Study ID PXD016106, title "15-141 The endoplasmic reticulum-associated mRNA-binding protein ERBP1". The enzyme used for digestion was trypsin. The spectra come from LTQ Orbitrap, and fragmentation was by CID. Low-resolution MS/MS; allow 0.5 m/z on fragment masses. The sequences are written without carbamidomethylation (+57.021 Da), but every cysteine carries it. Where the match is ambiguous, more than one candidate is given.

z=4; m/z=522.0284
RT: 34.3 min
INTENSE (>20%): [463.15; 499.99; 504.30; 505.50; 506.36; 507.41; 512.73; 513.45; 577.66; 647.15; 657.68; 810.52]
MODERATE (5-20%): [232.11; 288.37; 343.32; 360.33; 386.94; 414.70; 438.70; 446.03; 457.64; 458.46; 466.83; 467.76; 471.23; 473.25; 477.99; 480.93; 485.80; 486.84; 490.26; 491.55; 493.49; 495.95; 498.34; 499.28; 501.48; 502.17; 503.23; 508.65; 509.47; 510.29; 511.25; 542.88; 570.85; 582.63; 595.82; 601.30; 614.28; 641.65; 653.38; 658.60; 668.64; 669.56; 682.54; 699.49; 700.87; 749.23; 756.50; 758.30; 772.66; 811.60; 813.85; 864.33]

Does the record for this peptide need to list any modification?
Yes, it bears oxidation on M12.

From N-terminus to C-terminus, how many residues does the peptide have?
Peptide length = 19 residues.

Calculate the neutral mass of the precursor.
2084.084 Da, obtained as 4 × (m/z − 1.00728).

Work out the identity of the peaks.
577.66 → y10++
657.68 → y11++
343.32 → b7++
758.30 → b14++ or y14++
700.87 → y12++
466.83 → b9++
582.63 → y16+++
386.94 → b8++
772.66 → b8

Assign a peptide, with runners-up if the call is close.
KVLTEGGSCVLM(ox)SHLGRPK - near certain, 98%

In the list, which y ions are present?
y10, y11, y12 and y16.

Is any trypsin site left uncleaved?
1 skipped, after K1.